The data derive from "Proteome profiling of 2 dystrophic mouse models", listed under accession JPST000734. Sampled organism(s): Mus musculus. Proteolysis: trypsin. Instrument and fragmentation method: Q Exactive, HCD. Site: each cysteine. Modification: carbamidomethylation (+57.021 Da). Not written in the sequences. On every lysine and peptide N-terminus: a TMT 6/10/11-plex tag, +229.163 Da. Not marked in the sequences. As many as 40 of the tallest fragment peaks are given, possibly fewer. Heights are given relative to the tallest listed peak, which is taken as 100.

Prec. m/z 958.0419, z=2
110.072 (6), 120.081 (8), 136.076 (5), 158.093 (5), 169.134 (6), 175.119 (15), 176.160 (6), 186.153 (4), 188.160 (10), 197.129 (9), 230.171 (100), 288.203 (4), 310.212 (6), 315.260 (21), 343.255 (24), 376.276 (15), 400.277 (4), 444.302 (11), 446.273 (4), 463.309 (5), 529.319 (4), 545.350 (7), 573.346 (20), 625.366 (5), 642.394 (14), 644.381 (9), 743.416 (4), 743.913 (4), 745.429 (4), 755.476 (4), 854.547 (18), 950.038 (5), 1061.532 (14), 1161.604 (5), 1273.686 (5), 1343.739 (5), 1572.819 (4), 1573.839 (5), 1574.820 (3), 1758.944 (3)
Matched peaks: y_1-NH3 at 158.093 | internal PV-CO at 169.134 | y_1 at 175.119 | internal PV at 197.129 | intact tag at 230.171 | internal VLP at 310.212 | a_1 at 315.260 | b_1 at 343.255 | b_2 at 444.302 | y_4 at 446.273 | b_3 at 573.346 | y_6-NH3 at 625.366 | y_6 at 642.394 | b_4 at 644.381 | b_5 at 745.429 | y_7 at 755.476 | y_8 at 854.547 | b_8 at 1061.532 | b_10 at 1273.686 | y_15 at 1572.819
Likeliest peptide: ITEATSNDVLPVLTGR (99%)
Monoisotopic mass: 1914.0625 Da | Matched intensity: 73% | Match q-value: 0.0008 | From protein: Type II inositol 3,4-bisphosphate 4-phosphatase (Inpp4b, Q6P1Y8) | Position in protein: 682-697 | Organism: Mus musculus | Order not shown by the fragments: S6-D8, P11-V12, L13-G15